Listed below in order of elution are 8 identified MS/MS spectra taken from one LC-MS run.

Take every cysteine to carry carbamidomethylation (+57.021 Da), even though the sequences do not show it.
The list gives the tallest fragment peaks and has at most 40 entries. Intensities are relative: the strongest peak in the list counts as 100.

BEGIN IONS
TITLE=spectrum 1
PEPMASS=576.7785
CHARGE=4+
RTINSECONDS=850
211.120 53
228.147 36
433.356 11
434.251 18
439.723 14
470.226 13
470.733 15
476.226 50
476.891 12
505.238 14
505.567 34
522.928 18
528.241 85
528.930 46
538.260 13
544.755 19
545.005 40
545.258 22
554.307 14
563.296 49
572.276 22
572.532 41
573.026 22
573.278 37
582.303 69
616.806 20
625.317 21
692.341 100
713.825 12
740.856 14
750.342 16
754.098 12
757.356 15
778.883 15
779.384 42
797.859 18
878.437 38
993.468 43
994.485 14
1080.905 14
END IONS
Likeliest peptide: ARPQEKDDDQKDSVEEMRK
Confidence in the match: 0.99
Could also be: -
Fragment ions: y3 at 434.251; y4 at 563.296; y5 at 692.341; y7 at 878.437; y7²⁺ at 439.723; y8 at 993.468; y10²⁺ at 625.317; y13²⁺ at 797.859; b2 at 228.147; b5 at 582.303; b8²⁺ at 470.733; b9²⁺ at 528.241; b12²⁺ at 713.825; b12³⁺ at 476.226; b13²⁺ at 757.356; b13³⁺ at 505.238; b14³⁺ at 538.260; y10-NH3²⁺ at 616.806; b2-NH3 at 211.120; a5 at 554.307; precursor-H2O⁴⁺ at 572.276; precursor-NH3⁴⁺ at 572.532

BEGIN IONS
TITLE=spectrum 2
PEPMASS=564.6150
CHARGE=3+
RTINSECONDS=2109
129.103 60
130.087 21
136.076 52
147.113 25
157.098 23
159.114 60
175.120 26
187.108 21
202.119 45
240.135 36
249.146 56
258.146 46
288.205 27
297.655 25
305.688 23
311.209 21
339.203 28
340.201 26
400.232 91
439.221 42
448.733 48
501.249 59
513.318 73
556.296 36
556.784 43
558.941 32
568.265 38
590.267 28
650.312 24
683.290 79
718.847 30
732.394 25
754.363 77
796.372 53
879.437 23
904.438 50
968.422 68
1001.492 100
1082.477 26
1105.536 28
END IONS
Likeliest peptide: RKDLPNGDIDEYEK
Confidence in the match: 0.99
Could also be: -
Fragment ions: y1 at 147.113; y3 at 439.221; y4 at 568.265; y5 at 683.290; y6 at 796.372; y8 at 968.422; y9 at 1082.477; y10²⁺ at 590.267; b3 at 400.232; b4 at 513.318; b5²⁺ at 305.688; b8²⁺ at 448.733; y1-H2O at 129.103; y1-NH3 at 130.087; y2-H2O at 258.146; b8-NH3 at 879.437; precursor-NH3³⁺ at 558.941; imm. Y at 136.076

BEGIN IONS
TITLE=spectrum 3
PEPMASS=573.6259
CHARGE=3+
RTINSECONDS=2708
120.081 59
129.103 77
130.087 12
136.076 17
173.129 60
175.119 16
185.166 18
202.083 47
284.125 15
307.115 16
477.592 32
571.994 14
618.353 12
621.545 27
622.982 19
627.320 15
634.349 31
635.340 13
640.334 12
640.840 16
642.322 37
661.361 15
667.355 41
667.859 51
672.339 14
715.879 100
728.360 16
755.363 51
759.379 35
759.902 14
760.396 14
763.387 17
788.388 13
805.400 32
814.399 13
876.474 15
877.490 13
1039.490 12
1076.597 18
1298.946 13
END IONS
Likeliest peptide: NSSPGEASLLEKETTR
Confidence in the match: 0.99
Could also be: -
Fragment ions: y1 at 175.119; y5 at 634.349; y6 at 763.387; y7 at 876.474; y9 at 1076.597; y12²⁺ at 667.355; y13²⁺ at 715.879; y13³⁺ at 477.592; y14²⁺ at 759.379; b2 at 202.083; internal-PGE at 284.125; y12²⁺ M+1 at 667.859

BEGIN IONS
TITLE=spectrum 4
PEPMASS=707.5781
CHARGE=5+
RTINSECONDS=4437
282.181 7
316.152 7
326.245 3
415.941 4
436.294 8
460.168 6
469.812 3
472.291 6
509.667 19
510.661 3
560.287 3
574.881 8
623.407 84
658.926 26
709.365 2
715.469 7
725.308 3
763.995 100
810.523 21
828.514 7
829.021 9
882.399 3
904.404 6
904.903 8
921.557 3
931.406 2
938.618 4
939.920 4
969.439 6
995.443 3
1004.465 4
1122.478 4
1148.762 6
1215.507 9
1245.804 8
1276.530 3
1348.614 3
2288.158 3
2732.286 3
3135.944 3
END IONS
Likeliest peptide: ILSSMGNDDKSSIAGSEDAEPLAPPIKPIKPVTR
Confidence in the match: 0.90
Could also be: -
Fragment ions: y4 at 472.291; y7 at 810.523; y8 at 938.618; y8²⁺ at 469.812; y10 at 1148.762; y10²⁺ at 574.881; y11 at 1245.804; y11²⁺ at 623.407; y11³⁺ at 415.941; y12²⁺ at 658.926; y13²⁺ at 715.469; y14²⁺ at 763.995; y14³⁺ at 509.667; y15²⁺ at 828.514; y17²⁺ at 921.557; b18²⁺ at 904.404; b19²⁺ at 939.920; b19-NH3²⁺ at 931.406; b20-H2O²⁺ at 995.443; internal-PLA at 282.181; internal-PPIK at 436.294; y15²⁺ M+1 at 829.021; b18²⁺ M+1 at 904.903

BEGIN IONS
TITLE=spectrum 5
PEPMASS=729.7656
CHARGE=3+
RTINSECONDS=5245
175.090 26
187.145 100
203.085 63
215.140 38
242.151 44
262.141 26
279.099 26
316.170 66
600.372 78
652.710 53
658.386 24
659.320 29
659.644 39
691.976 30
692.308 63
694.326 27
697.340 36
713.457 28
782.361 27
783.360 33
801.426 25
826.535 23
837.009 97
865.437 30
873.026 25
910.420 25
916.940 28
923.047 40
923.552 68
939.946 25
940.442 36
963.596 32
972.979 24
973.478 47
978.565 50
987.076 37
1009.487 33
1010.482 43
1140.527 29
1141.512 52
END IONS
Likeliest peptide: TLQTAPEKELIHLLPIKDK
Confidence in the match: 0.90
Could also be: -
Fragment ions: y2 at 262.141; y5 at 600.372; y6 at 713.457; y7 at 826.535; y8 at 963.596; y14²⁺ at 837.009; y16²⁺ at 923.047; y17²⁺ at 987.076; y17³⁺ at 658.386; b2 at 215.140; y17-NH3²⁺ at 978.565; a2 at 187.145; y16²⁺ M+1 at 923.552

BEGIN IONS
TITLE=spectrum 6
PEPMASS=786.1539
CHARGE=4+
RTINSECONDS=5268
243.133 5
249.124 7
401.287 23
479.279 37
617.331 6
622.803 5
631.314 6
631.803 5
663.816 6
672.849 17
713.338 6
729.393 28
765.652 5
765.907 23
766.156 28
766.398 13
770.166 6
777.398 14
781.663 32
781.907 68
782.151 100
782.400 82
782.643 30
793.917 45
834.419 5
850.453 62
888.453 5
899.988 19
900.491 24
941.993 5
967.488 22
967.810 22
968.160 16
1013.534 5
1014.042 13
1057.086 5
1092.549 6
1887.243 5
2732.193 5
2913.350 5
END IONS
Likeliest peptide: QLYKDKEFGSM[Oxidation]VLELNASDDRGIDIIR
Confidence in the match: 0.90
Could also be: -
Fragment ions: y3 at 401.287; y8²⁺ at 479.279; y12²⁺ at 672.849; y13²⁺ at 729.393; y14²⁺ at 793.917; y15²⁺ at 850.453; y16²⁺ at 899.988; y25³⁺ at 967.488; b5-NH3 at 631.314; b7-NH3 at 888.453; b9-NH3 at 1092.549; b12-NH3²⁺ at 713.338; precursor-NH3⁴⁺ at 781.907; internal-LE at 243.133; precursor-NH3⁴⁺ M+1 at 782.151; precursor-NH3⁴⁺ M+2 at 782.400; y16²⁺ M+1 at 900.491

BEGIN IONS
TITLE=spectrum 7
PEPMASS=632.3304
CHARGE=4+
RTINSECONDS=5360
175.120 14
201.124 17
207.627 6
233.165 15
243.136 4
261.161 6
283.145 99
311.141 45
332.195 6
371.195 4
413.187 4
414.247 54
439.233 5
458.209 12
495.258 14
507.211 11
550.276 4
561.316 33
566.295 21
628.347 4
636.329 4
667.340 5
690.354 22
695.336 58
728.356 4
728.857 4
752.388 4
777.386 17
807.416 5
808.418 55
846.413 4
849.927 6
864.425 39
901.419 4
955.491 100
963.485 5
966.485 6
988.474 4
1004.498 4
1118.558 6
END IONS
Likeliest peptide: ISTSPSVALSKPYMTVSSEFPAAR
Confidence in the match: 0.90
Could also be: -
Fragment ions: y1 at 175.120; y4 at 414.247; y4²⁺ at 207.627; y5 at 561.316; y6 at 690.354; y7 at 777.386; y8 at 864.425; y9 at 963.485; y13²⁺ at 728.356; b2 at 201.124; y8-H2O at 846.413; b4-H2O at 371.195; y13²⁺ M+1 at 728.857

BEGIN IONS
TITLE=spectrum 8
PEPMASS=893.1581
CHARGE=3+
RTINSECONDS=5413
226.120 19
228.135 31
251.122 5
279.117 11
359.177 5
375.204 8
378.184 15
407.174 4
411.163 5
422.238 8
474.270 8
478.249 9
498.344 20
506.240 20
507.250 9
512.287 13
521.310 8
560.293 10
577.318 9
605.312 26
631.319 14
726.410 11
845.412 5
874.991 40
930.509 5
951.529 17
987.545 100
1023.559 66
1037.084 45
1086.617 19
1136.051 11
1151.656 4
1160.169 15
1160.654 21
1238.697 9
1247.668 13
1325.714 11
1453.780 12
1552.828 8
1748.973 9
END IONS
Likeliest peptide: GAVMFVVPQPVVQSSKPPVVSPNGTR
Confidence in the match: 0.99
Could also be: -
Fragment ions: y6 at 631.319; y10 at 1023.559; y10²⁺ at 512.287; y11 at 1151.656; y12 at 1238.697; y13 at 1325.714; y14 at 1453.780; y15 at 1552.828; y17 at 1748.973; y17²⁺ at 874.991; y19²⁺ at 987.545; y20²⁺ at 1037.084; y21²⁺ at 1086.617; b3 at 228.135; b4 at 359.177; b5 at 506.240; b6 at 605.312; y18-NH3²⁺ at 930.509; a5 at 478.249; a6 at 577.318; internal-PQ at 226.120; internal-MF-CO at 251.122; internal-MF at 279.117; internal-VMF at 378.184; internal-VPQP at 422.238; internal-PQPVV at 521.310

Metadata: The sample material stems from Homo sapiens. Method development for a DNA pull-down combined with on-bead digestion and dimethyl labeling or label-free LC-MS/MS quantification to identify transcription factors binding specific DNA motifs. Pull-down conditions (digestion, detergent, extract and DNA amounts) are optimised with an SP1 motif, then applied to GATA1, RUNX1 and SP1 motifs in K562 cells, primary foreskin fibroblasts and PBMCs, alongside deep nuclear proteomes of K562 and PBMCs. The sample: treatment: SP1 motif DNA; method: label-free; reduction/alkylation: TCEP and MMTS. Protease: trypsin. The peptide ions were fragmented by HCD.